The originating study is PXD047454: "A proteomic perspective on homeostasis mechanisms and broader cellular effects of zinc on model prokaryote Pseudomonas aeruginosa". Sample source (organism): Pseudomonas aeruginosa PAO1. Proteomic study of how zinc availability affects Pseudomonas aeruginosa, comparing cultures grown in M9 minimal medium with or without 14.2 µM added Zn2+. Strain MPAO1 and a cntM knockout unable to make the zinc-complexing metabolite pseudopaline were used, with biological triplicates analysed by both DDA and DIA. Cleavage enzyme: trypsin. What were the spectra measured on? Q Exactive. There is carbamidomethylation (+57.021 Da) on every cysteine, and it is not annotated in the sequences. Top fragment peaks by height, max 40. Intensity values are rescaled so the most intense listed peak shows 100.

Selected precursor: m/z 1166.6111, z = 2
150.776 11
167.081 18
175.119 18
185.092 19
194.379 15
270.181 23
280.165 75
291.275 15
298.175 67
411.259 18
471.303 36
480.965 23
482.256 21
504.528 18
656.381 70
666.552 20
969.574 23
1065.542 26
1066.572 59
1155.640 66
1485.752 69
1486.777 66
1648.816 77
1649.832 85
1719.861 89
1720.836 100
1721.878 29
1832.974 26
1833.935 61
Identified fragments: y1 175.119, y4 471.303, y6 656.381, y9 969.574, y11 1155.640, y14 1485.752, y15 1648.816, y16 1719.861, y17 1832.974, y20²⁺ 1065.542, b2-H2O 185.092, b5-H2O 482.256, internal LVG 270.181, internal PSI-H2O 280.165, internal PSI 298.175, internal PSII 411.259, y15 iso1 1649.832
Shortlist:
1) TTPSIIAYTNDGETLVGQPAKR [probable]
Theoretical neutral mass: 2331.2070 Da
Error: +0.3 ppm
Matched intensity: 65%
Bonds covered: 10 of 21
Protein's organism: Pseudomonas aeruginosa
Order taken from the database: P3-I5, T9-D11, G12-E13, T14-V16, G17-Q18, P19-K21